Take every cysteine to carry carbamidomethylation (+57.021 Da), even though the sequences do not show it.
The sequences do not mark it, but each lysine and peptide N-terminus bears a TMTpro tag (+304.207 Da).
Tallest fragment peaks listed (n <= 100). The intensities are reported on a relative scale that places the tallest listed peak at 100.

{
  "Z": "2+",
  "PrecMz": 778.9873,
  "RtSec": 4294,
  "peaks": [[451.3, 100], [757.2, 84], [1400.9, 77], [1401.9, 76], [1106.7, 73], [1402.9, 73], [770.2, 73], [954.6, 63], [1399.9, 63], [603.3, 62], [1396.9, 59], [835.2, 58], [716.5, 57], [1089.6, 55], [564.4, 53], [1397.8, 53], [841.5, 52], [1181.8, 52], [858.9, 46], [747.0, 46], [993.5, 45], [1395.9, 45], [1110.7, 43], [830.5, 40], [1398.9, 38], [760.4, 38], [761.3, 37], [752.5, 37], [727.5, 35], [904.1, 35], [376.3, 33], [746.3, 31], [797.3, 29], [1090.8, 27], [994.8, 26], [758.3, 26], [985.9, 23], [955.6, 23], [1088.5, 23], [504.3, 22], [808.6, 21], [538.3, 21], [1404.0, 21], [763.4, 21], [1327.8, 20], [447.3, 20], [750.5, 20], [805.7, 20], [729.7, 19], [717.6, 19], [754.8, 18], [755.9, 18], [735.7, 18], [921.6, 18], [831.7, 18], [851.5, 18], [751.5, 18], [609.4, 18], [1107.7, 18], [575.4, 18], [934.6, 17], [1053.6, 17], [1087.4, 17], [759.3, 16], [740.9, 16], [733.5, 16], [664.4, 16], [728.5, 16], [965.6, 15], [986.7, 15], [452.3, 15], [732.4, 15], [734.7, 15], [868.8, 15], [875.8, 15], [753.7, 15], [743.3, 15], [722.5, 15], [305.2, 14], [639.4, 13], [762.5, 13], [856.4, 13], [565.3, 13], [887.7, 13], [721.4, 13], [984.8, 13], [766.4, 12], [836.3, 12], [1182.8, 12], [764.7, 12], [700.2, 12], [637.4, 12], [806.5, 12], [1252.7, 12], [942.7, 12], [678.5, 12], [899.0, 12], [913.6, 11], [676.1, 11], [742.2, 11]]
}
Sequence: AAGVLNYLK
Conf.: 99%
Formula: C60[13C]14H123N13[15N]4O18
Calculated monoisotopic mass: 1555.9583 Da
Precursor mass error: +1.1 ppm
Intensity explained: 34%
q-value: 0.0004
Order not fixed by the main ion series: none
Fragment assignments: 451.3 = y1 | 1106.7 = b8 | 770.2 = p-18(2+) | 954.6 = y5 | 603.3 = b4 | 716.5 = b5 | 564.4 = y2 | 841.5 = y4 | 1181.8 = y8 | 993.5 = b7 | 1110.7 = y7 | 830.5 = b6 | 727.5 = y3 | 376.3 = b1 | 955.6 = y5 13C | 504.3 = b3 | 447.3 = b2 | 717.6 = b5 13C | 831.7 = b6 13C | 1107.7 = b8 13C | 1053.6 = y6 | 728.5 = y3 13C | 452.3 = y1 13C | 565.3 = y2 13C | 1182.8 = y8 13C

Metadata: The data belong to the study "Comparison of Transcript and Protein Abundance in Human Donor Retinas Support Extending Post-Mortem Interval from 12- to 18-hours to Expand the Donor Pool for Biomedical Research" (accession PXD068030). The sample under study is from Homo sapiens. The sample: material: retina (macular punch inferior to fovea); mixed in multiplex: post-mortem interval 12 h and 18 h, 7 donors; fraction: high pH fraction 34% acetonitrile. Protein digestion was performed with trypsin. Tandem mass spectra were obtained on Orbitrap Eclipse by means of CID fragmentation. Fragment m/z values are accurate only to about 0.5.